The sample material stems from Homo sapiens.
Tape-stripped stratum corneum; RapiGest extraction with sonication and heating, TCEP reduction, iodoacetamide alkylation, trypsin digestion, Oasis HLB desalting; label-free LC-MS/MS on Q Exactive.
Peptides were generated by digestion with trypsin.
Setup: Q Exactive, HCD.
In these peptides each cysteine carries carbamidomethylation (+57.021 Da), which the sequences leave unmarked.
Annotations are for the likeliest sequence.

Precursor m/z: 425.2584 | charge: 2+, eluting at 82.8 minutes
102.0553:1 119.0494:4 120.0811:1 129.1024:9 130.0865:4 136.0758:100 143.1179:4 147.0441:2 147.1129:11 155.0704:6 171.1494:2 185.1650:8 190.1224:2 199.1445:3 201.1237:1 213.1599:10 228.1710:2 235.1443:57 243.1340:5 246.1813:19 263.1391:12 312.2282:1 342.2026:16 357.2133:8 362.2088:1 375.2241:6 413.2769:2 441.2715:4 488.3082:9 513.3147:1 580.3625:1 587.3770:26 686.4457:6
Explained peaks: 136.0758 = imm Y; 235.1443 = a2; 587.3770 = y5; 246.1813 = y2; 342.2026 = VIE internal; 263.1391 = b2; 147.1129 = y1; 213.1599 = VI internal; 129.1024 = y1-H2O; 488.3082 = y4; 357.2133 = y3-H2O; 185.1650 = VI-CO internal; 686.4457 = y6; 375.2241 = y3; 243.1340 = IE internal; 441.2715 = VVIE internal; 130.0865 = y1-NH3; 199.1445 = VV internal; 171.1494 = VV-CO internal; 228.1710 = y2-H2O; 102.0553 = imm E; 312.2282 = VVI internal; 362.2088 = b3
Putative peptide: YVVIEVK
Match probability: 99%
Mods: none; Formula: C41H68N8O11; Precursor mass error: +1.8 ppm; Explained intensity: 93%; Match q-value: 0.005